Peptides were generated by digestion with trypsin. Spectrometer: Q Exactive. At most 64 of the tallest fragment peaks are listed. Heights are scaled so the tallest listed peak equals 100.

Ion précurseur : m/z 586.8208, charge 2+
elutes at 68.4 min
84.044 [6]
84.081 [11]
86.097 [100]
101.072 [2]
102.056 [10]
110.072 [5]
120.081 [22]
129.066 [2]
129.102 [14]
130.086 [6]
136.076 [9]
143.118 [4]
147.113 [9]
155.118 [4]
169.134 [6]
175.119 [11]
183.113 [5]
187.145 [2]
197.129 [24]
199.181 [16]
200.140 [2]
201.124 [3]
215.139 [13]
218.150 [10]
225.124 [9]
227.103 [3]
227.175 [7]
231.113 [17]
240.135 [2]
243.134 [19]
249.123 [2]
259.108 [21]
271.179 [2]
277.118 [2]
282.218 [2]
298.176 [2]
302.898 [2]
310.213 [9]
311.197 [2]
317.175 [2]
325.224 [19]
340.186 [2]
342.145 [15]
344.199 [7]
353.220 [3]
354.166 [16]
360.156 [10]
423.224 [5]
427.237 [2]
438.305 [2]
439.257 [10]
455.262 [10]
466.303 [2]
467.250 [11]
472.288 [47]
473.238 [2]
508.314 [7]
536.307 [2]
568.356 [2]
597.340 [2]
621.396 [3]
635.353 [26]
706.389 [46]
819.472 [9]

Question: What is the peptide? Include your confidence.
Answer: [-17.0265]-QIEIAYPSLR, probability 99%

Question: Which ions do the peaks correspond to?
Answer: a1 (84.044), imm(L/I) (86.097), imm(Q) (101.072), imm(E) (102.056), imm(Y) (136.076), y1 (175.119), internal SL-H2O (183.113), a2 (197.129), internal SL (201.124), internal IE-CO (215.139), b2 (225.124), internal IE (243.134), y2-NH3 (271.179), internal PSL (298.176), b3 (354.166), a4 (439.257), y4-NH3 (455.262), b4 (467.250), y4 (472.288), y5 (635.353), y6 (706.389), y7 (819.472)

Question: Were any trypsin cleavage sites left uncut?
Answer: None were missed.

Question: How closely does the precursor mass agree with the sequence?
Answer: Calculated m/z 586.8191 implies an error of +2.8 ppm.